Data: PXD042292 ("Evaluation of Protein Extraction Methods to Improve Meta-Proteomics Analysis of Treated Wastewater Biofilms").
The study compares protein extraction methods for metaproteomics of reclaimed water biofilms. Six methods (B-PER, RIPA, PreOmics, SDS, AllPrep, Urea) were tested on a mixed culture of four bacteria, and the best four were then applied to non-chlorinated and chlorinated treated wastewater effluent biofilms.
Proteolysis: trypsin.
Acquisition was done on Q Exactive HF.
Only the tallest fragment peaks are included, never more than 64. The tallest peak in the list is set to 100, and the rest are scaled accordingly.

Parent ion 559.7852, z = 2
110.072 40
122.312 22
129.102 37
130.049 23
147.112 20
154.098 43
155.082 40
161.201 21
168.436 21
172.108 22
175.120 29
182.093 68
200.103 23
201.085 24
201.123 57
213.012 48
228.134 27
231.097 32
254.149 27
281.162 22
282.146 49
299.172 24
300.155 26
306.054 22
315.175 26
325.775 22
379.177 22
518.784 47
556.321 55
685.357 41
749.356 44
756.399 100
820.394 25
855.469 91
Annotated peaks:
ion	m/z
a2	172.108
y1	175.120
b2-H2O	182.093
b2	200.103
b3-H2O	281.162
b3-NH3	282.146
b3	299.172
internal-VAE	300.155
y3-CH4SO	315.175
y3	379.177
y5-CH4SO	556.321
y6	749.356
y7-CH4SO	756.399
y7	820.394
y8-CH4SO	855.469
Proposed peptide: QAVAEQLGM(+15.99)R (prob. 99%)
PTMs: oxidation on M9 | Chemical formula: C45H79N15O16S | Intensity explained: 51% | Bond coverage: 5 of 9 | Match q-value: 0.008 | Taxon: Acinetobacter junii | Stretches of unproven order: Q1-A2, E5-L7, G8-M9